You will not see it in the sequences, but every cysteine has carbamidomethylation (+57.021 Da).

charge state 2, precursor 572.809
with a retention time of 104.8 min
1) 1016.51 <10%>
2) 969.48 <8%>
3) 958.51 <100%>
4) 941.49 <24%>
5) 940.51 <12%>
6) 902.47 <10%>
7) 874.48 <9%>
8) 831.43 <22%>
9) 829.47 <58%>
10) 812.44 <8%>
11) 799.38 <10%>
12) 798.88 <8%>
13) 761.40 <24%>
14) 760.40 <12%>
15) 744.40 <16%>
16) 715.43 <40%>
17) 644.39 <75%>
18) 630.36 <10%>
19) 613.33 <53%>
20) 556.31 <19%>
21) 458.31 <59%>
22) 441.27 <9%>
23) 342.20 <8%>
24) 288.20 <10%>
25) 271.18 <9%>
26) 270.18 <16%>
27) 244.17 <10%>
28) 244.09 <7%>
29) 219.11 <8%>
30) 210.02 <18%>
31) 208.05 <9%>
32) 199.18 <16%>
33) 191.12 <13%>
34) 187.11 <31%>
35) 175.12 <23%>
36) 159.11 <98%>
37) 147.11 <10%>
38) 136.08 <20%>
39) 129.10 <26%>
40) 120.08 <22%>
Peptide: SVENAWGILR 99%
Mods: none
Calculated monoisotopic mass: 1143.6037 Da
Backbone bonds with an ion: 7 of 9
From protein: Eukaryotic translation initiation factor 3 subunit D (EIF3D, O15371)
Protein positions: 483-492
Organism: Homo sapiens
Precursor neutral mass: 1143.603 Da
Cleavage: one end was not made by the enzyme
Order not shown by the fragments: S1-V2, G7-I8
Annotated peaks:
y(1): 175.12
y(2): 288.20
y(4): 458.31
y(5): 644.39
y(6): 715.43
y(7): 829.47
y(8): 958.51
b(2): 187.11
y(7)-NH3: 812.44
y(8)-NH3: 941.49
a(2): 159.11
int EN: 244.09

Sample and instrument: The sample was sourced from Homo sapiens. Experimental condition: strain: HEK293T; material: cells; genotype: 3x-FLAG empty vector; treatment: anti-FLAG pull-down; extract: anti-FLAG immunoprecipitation. Enzyme used for proteolysis: trypsin. Spectra were acquired by HCD fragmentation; the instrument was Orbitrap Fusion.